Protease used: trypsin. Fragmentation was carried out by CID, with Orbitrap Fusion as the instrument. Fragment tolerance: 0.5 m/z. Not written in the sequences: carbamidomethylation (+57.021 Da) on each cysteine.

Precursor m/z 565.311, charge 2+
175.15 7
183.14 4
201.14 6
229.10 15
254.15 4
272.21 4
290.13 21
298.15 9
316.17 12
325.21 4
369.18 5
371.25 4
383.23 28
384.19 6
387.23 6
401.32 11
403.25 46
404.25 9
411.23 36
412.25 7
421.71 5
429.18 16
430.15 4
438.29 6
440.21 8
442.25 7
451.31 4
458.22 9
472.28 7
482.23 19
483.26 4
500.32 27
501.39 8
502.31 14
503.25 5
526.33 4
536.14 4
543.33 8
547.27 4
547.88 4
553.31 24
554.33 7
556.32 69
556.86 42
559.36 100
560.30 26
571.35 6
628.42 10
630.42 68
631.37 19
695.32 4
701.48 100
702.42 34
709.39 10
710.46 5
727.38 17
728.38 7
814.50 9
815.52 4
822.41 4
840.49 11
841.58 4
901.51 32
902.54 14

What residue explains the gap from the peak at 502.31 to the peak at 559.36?
For a gap of 57.05, the match is glycine (G), with residue mass 57.02.

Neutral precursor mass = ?
Multiplying (m/z − 1.00728) by 2 gives a neutral mass of 1128.607 Da.

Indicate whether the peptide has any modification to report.
No modification to report.

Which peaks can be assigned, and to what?
559.36 -> y5+, 701.48 -> y7+, 556.32 -> precursor-H2O++, 630.42 -> y6+, 403.25 -> y3+, 411.23 -> b4-H2O+, 702.42 -> y7+ isotope, 901.51 -> y9+, 500.32 -> b5+, 560.30 -> y5+ isotope, 553.31 -> b6-H2O+, 290.13 -> y2+, 631.37 -> y6+ isotope, 482.23 -> b5-H2O+, 727.38 -> b8+, 429.18 -> b4+, 229.10 -> b2+, 502.31 -> y4+, 902.54 -> y9+ isotope, 316.17 -> b3+, 840.49 -> b9+, 401.32 -> a4+, 628.42 -> b7+, 709.39 -> b8-H2O+, 404.25 -> y3+ isotope, 814.50 -> y8+, 298.15 -> b3-H2O+, 501.39 -> b5+ isotope, 543.33 -> a6+, 472.28 -> a5+, 175.15 -> y1+, 554.33 -> b6-H2O+ isotope, 728.38 -> b8+ isotope, 571.35 -> b6+, 201.14 -> a2+, 503.25 -> y4+ isotope, 710.46 -> b8-H2O+ isotope, 815.52 -> y8+ isotope, 483.26 -> b5-H2O+ isotope, 841.58 -> b9+ isotope, 822.41 -> b9-H2O+, 451.31 -> y9++, 272.21 -> y2-H2O+, 430.15 -> b4+ isotope

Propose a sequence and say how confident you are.
LDSIAAGVLDR, 99%